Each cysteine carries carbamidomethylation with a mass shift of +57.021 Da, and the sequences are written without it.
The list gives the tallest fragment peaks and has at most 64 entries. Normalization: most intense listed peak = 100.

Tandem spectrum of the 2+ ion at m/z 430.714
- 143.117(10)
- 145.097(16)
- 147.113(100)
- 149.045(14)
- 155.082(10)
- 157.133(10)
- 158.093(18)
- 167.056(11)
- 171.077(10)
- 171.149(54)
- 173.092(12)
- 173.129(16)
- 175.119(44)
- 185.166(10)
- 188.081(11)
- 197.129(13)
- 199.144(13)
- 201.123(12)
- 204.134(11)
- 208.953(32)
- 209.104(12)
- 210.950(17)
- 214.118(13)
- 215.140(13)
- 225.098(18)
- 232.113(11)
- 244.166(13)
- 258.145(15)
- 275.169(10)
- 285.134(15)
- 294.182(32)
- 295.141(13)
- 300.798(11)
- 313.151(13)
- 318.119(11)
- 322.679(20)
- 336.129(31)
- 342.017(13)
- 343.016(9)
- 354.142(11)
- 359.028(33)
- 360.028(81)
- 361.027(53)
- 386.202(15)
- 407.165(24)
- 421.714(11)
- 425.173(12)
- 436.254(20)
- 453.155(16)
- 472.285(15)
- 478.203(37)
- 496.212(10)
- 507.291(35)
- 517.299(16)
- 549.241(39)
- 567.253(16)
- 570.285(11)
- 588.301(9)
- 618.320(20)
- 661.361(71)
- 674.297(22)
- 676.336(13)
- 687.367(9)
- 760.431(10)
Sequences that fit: {"ESHAAAFK": "99%"}
Mods: none; Molecular formula: C38H57N11O12; Monoisotopic mass: 859.4188 Da; Protein's organism: Rattus norvegicus; Cleavage: one end was not made by the enzyme; Stretches of unproven order: E1-S2
Identified fragments: 147.113 y(1), 214.118 internal AAA, 294.182 y(2), 322.679 y(6)²⁺, 336.129 b(3)-H2O, 354.142 b(3), 407.165 b(4)-H2O, 421.714 precursor-H2O²⁺, 425.173 b(4), 436.254 y(4), 478.203 b(5)-H2O, 496.212 b(5), 507.291 y(5), 549.241 b(6)-H2O, 567.253 b(6)

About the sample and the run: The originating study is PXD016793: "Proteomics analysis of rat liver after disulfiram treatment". Source species: Rattus norvegicus. Conditions of this sample: strain: Sprague-Dawley; material: liver; treatment: disulfiram; dose: 100 mg/kg body weight; medium: standard diet; time: 12 weeks. Digestion: trypsin. Peptides were fragmented with HCD and the spectra were recorded on Q Exactive.